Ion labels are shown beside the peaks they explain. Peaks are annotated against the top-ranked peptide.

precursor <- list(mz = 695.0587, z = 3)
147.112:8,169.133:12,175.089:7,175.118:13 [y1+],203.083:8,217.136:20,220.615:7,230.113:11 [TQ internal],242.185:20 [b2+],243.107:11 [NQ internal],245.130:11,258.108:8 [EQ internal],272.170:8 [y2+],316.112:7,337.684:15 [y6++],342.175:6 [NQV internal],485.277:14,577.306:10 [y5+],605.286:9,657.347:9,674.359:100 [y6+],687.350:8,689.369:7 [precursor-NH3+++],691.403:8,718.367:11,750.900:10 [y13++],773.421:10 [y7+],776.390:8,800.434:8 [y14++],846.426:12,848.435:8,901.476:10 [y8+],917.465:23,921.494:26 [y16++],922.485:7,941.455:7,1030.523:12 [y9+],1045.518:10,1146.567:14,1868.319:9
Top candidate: LKNQVTQLKEQVPGFTPR
ID confidence: very high
Chemical formula: C93H155N27O27; Precursor mass error: -2.1 ppm; Cleavages seen: 10 of 17; Protein: C-1-tetrahydrofolate synthase, cytoplasmic (MTHFD1, P11586); Protein positions: 20-37; Organism: Homo sapiens; Order not fixed by the main ion series: L1-K2, N3-Q4, T6-K9, G14-T16

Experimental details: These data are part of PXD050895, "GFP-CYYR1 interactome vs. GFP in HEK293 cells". Source organism: Homo sapiens. The sample: strain: HEK293; material: cell lysate; extract: GFP-Trap affinity pull-down. The proteins were cleaved with trypsin. The measurements used Q Exactive HF-X as the mass spectrometer and HCD for fragmentation.